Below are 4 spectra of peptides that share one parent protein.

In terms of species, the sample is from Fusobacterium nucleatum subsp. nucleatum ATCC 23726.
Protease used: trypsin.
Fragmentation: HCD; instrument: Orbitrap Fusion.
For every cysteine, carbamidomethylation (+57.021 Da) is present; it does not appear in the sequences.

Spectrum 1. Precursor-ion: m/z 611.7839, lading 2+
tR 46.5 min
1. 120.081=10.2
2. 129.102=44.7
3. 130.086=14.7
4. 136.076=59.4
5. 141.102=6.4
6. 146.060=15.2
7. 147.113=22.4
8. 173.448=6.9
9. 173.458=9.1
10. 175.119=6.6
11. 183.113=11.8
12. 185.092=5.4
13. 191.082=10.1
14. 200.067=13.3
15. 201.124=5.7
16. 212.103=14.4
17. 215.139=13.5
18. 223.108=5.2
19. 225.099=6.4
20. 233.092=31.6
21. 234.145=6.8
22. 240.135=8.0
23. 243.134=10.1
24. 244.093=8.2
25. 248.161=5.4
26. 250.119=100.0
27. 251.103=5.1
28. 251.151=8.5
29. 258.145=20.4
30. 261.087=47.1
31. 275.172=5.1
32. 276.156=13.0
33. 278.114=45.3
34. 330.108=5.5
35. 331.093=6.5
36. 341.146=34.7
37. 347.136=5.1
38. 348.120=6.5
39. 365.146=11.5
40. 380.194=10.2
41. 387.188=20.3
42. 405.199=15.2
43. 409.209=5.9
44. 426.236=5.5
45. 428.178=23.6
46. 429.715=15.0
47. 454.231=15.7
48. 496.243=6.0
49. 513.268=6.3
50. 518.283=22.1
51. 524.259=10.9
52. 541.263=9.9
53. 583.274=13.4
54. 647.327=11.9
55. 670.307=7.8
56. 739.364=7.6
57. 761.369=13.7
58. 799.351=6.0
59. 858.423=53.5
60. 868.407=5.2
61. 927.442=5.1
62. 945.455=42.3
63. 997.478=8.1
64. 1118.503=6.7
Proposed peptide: NYSPNEIEEK (confidence 99%)
What each peak is:
- y1-H2O, 129.10
- y1-NH3, 130.09
- imm(Y), 136.08
- y1, 147.11
- SP internal, 185.09
- PN internal, 212.10
- EI-CO internal, 215.14
- YS-CO internal, 223.11
- YS-H2O internal, 233.09
- EI internal, 243.13
- NE internal, 244.09
- a2, 250.12
- YS internal, 251.10
- y2-H2O, 258.15
- b2-NH3, 261.09
- y2, 276.16
- b2, 278.11
- PNE internal, 341.15
- b3-H2O, 347.14
- b3-NH3, 348.12
- b3, 365.15
- y3-H2O, 387.19
- y3, 405.20
- SPNE internal, 428.18
- y7^2, 429.72
- PNEI internal, 454.23
- y4, 518.28
- PNEIE internal, 583.27
- y5, 647.33
- y6, 761.37
- y7, 858.42
- y8-H2O, 927.44
- y8, 945.46

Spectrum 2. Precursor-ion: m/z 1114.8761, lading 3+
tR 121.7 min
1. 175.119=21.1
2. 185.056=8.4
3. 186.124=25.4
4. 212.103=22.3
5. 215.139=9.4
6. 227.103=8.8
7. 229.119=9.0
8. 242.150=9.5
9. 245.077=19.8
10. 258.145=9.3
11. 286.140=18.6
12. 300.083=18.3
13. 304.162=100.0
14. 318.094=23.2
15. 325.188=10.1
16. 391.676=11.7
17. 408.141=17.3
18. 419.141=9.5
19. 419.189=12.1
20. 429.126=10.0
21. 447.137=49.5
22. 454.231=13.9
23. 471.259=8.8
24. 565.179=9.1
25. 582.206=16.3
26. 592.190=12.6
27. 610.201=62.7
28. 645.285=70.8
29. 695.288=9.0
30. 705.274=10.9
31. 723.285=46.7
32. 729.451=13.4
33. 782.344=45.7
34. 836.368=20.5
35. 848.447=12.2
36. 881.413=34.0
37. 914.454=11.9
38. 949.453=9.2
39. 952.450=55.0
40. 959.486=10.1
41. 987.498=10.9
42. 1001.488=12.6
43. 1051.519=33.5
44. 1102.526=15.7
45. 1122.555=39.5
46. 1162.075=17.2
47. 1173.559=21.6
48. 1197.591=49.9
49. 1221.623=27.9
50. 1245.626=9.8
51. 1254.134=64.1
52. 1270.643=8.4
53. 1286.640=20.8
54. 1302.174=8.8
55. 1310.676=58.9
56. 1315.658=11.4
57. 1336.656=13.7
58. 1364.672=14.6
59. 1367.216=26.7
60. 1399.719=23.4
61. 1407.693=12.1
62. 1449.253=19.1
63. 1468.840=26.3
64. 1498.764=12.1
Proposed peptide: DSDEYIIIATSRPETMLADVAVAVHPEDER (confidence 99%)
What each peak is:
- y1, 175.12
- b2-H2O, 185.06
- PE internal, 227.10
- AVA internal, 242.15
- DE internal, 245.08
- ADV internal, 286.14
- b3-H2O, 300.08
- y2, 304.16
- b3, 318.09
- y6^2, 391.68
- DEY internal, 408.14
- a4, 419.14
- y3, 419.19
- b4-H2O, 429.13
- b4, 447.14
- a5, 582.21
- b5-H2O, 592.19
- b5, 610.20
- y5, 645.29
- a6, 695.29
- b6-H2O, 705.27
- b6, 723.29
- y6, 782.34
- b7, 836.37
- y7, 881.41
- b8, 949.45
- y8, 952.45
- y9, 1051.52
- b20-NH3^2, 1102.53
- y10, 1122.56
- y21^2, 1162.08
- y22^2, 1197.59
- y11, 1221.62
- y23-NH3^2, 1245.63
- y23^2, 1254.13
- y24-NH3^2, 1302.17
- y24^2, 1310.68
- y12, 1336.66
- b12, 1364.67
- y25^2, 1367.22
- y13, 1407.69

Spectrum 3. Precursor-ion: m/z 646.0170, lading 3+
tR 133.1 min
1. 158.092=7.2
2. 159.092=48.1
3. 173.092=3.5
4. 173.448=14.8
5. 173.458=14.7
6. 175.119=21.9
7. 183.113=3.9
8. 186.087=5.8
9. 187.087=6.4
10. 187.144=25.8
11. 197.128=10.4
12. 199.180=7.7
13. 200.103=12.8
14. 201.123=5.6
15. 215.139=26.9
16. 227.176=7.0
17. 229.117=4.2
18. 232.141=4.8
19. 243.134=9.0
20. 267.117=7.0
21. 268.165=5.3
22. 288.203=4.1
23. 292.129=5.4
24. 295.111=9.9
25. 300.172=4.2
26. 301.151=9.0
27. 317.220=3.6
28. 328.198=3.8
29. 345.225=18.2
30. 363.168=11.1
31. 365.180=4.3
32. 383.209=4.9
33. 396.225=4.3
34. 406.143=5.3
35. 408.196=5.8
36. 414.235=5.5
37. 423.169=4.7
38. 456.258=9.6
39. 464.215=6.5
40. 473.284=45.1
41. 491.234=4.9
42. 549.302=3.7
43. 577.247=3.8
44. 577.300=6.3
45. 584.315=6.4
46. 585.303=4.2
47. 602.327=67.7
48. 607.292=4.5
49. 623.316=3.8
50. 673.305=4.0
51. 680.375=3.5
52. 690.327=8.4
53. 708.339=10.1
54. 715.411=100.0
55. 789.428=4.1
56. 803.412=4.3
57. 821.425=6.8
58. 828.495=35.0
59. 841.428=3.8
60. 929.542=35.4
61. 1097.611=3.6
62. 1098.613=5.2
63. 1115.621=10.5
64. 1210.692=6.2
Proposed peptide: LTAQYMLWTILEQGLR (confidence 99%)
What each peak is:
- y1-NH3, 158.09
- imm(W), 159.09
- TA internal, 173.09
- y1, 175.12
- QG internal, 186.09
- a2, 187.14
- b2-H2O, 197.13
- IL-CO internal, 199.18
- AQ internal, 200.10
- b2, 215.14
- IL internal, 227.18
- LE internal, 243.13
- YM-CO internal, 267.12
- b3-H2O, 268.17
- y2, 288.20
- QY internal, 292.13
- YM internal, 295.11
- LW internal, 300.17
- TAQ internal, 301.15
- y3-NH3, 328.20
- y3, 345.23
- AQY internal, 363.17
- b4-H2O, 396.23
- YML internal, 408.20
- b4, 414.24
- QYM internal, 423.17
- y4-NH3, 456.26
- TAQY internal, 464.22
- y4, 473.28
- a5, 549.30
- b5, 577.30
- y5-H2O, 584.32
- y5-NH3, 585.30
- y5, 602.33
- y11^2, 680.38
- b6-H2O, 690.33
- b6, 708.34
- y6, 715.41
- b7-H2O, 803.41
- b7, 821.43
- y7, 828.50
- y8, 929.54
- y9-H2O, 1097.61
- y9, 1115.62
- y10-H2O, 1210.69

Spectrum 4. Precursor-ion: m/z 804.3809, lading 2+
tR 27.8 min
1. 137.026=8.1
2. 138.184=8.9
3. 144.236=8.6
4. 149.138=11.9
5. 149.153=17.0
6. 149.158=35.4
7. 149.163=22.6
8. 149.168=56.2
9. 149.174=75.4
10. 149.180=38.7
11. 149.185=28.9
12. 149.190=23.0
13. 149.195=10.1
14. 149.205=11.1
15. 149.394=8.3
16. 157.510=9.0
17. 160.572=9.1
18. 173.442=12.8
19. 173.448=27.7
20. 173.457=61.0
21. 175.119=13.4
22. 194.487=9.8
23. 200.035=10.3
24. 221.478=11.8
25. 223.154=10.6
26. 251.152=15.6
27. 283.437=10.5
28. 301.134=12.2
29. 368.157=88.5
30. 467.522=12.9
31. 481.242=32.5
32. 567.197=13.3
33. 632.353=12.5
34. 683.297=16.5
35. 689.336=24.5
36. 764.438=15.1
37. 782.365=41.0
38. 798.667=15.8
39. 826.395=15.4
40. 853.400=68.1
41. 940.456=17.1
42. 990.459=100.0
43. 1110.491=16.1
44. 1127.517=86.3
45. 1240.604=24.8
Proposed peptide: TEHLHHAVGQCYR (confidence 99%)
What each peak is:
- y1, 175.12
- HL-CO internal, 223.15
- HL internal, 251.15
- b3, 368.16
- b4, 481.24
- y5, 683.30
- y11^2, 689.34
- y6, 782.37
- b7, 826.40
- y7, 853.40
- y8, 990.46
- y9-NH3, 1110.49
- y9, 1127.52
- y10, 1240.60

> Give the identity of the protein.
Valine--tRNA ligase (valS, Q8RHK3).

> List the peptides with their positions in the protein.
NYSPNEIEEK (7-16), DSDEYIIIATSRPETMLADVAVAVHPEDER (208-237), TEHLHHAVGQCYR (335-347), LTAQYMLWTILEQGLR (674-689).

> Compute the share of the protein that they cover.
Together they cover 69 out of 887 residues (8%).